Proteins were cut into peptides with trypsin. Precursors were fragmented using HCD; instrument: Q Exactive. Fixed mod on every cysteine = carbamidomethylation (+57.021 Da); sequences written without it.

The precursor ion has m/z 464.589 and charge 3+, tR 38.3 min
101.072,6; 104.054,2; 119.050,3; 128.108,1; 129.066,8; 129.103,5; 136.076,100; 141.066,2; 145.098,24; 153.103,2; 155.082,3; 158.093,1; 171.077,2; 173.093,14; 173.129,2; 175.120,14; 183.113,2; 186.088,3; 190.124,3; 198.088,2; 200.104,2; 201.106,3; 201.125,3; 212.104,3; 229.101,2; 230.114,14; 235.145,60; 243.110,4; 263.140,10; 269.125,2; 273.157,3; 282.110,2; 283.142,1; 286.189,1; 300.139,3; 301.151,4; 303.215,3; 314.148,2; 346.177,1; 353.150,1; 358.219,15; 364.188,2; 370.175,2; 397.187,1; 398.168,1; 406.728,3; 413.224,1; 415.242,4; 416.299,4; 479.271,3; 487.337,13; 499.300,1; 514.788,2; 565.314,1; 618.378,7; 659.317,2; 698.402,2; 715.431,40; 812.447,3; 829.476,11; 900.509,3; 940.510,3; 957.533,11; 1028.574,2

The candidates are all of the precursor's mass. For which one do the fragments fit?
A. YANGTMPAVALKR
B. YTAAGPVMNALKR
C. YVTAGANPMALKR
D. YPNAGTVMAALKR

Best fit: C
Matched b and y fragment ions: 4 for A, 4 for B, 17 for C and 4 for D.

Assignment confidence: very strong
Interpreted peaks: 175.120 [y1], 303.215 [y2], 416.299 [y3], 487.337 [y4], 618.378 [y5], 715.431 [y6], 358.219 [y6++], 829.476 [y7], 415.242 [y7++], 900.509 [y8], 957.533 [y9], 479.271 [y9++], 1028.574 [y10], 514.788 [y10++], 565.314 [y11++], 263.140 [b2], 364.188 [b3], 158.093 [y1-NH3], 286.189 [y2-NH3], 698.402 [y6-NH3], 812.447 [y7-NH3], 406.728 [y7-NH3++], 940.510 [y9-NH3], 346.177 [b3-H2O], 659.317 [b7-H2O], 235.145 [a2], 101.072 [internal AG-CO], 129.066 [internal AG], 145.098 [internal TA-CO], 155.082 [internal TA-H2O], 173.093 [internal TA], 173.129 [internal VT-CO], 183.113 [internal VT-H2O], 186.088 [internal AN], 200.104 [internal AGA], 201.106 [internal PM-CO], 201.125 [internal VT], 212.104 [internal NP], 229.101 [internal PM], 230.114 [internal TAG], 243.110 [internal GAN], 283.142 [internal ANP], 300.139 [internal PMA], 301.151 [internal TAGA], 314.148 [internal AGAN], 413.224 [internal PMAL], 104.054 [imm(M)], 136.076 [imm(Y)]